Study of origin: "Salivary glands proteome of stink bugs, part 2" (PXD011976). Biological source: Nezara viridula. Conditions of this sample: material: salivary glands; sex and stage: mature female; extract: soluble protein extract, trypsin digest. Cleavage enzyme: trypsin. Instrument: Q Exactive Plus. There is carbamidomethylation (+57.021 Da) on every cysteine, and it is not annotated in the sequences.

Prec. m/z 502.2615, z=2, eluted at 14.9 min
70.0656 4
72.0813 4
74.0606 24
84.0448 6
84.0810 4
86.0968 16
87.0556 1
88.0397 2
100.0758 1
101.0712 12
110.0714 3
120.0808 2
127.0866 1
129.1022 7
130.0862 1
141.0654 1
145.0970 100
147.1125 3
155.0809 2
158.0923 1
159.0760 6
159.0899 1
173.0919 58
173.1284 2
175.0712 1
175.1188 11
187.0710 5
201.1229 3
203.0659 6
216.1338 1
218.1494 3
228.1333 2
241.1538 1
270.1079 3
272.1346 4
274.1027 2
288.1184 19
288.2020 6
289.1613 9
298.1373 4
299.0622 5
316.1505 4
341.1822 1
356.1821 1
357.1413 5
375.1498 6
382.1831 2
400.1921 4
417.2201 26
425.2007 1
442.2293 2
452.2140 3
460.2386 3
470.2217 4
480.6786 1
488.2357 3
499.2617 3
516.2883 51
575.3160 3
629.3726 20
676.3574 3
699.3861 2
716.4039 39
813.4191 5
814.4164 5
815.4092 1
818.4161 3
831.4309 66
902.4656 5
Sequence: TADSLVQNR
Confidence: firm, 99%
Modifications: none | Error: -1.0 ppm | Matched intensity: 88% | Bond coverage: 8 of 8 | From protein: Vitellogenin domain-containing protein (NEZAVI_LOCUS15020, A0A9P0HSY0) | Species: Nezara viridula | Neutral mass: 1002.508 Da | Residues the ladder does not order: none
Annotation: y1 +R = 175.12 | y2 +N = 289.16 | y3 +Q = 417.22 | y4 +V = 516.29 | y5 +L = 629.37 | y6 +S = 716.40 | y7 +D = 831.43 | y8 +A = 902.47 | b2 +TA = 173.09 | b3 +D = 288.12 | b4 +S = 375.15 | b5 +L = 488.24 | y1-NH3 = 158.09 | y2-NH3 = 272.13 | y3-NH3 = 400.19 | y4-NH3 = 499.26 | y7-H2O = 813.42 | b2-H2O = 155.08 | b3-H2O = 270.11 | b4-H2O = 357.14 | b5-H2O = 470.22 | a1 = 74.06 | a2 = 145.10 | a5 = 460.24 | internal-AD-CO = 159.08 | internal-SL-CO = 173.13 | internal-DS-CO = 175.07 | internal-AD = 187.07 | internal-SL = 201.12 | internal-DS = 203.07 | internal-VQ = 228.13 | internal-ADS = 274.10 | internal-DSL-H2O = 298.14 | internal-DSL = 316.15 | immonium V = 72.08 | immonium Q-NH3 = 84.04 | immonium L/I = 86.10 | immonium N = 87.06 | immonium D = 88.04 | immonium Q = 101.07